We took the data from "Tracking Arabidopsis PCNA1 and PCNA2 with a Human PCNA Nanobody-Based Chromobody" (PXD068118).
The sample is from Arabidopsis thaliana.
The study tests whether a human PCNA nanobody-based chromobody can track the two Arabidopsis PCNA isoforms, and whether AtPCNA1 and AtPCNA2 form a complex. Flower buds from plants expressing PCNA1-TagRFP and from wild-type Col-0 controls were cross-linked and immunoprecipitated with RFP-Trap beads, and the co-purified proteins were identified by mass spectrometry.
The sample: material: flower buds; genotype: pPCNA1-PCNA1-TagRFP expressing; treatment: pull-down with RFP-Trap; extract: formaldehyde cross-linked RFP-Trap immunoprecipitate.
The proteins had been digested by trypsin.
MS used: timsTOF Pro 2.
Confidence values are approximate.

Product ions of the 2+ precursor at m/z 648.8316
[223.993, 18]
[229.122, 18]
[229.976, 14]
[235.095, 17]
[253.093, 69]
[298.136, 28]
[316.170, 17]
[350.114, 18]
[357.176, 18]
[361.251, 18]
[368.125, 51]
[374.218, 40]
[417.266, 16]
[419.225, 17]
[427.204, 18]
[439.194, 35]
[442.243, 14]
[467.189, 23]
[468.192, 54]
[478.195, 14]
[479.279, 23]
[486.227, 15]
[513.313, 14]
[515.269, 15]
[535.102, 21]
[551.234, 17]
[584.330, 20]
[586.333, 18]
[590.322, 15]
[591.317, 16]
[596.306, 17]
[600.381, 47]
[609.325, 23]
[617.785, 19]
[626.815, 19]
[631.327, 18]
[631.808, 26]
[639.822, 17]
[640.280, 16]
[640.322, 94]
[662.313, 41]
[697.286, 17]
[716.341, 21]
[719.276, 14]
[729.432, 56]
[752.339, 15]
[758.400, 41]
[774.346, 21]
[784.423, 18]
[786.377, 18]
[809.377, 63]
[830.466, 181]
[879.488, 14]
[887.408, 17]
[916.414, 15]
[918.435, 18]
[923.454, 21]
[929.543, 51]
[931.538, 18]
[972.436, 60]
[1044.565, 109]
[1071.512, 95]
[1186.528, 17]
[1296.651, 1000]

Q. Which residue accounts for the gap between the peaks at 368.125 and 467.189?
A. The match is valine (V): gap 99.064, residue mass 99.068.

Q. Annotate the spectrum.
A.
| m/z | ion |
|---|---|
| 374.218 | y4 |
| 600.381 | y6 +LI |
| 729.432 | y7 +E |
| 830.466 | y8 +T |
| 929.543 | y9 +V |
| 1044.565 | y10 +D |
| 591.317 | y11²⁺ +H |
| 253.093 | b2 +DH |
| 368.125 | b3 +D |
| 467.189 | b4 +V |
| 697.286 | b6 +TE |
| 923.454 | b8 +LI |
| 350.114 | b3-H2O |
| 439.194 | a4 |
| 639.822 | p-H2O²⁺ |
| 640.322 | p-NH3²⁺ |
| 1296.651 | p |

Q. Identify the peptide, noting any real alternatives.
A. DHDVTELIAAGR, probability 99%

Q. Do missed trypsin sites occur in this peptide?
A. None were missed.

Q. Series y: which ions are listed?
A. y4, y6, y7, y8, y9, y10 and y11.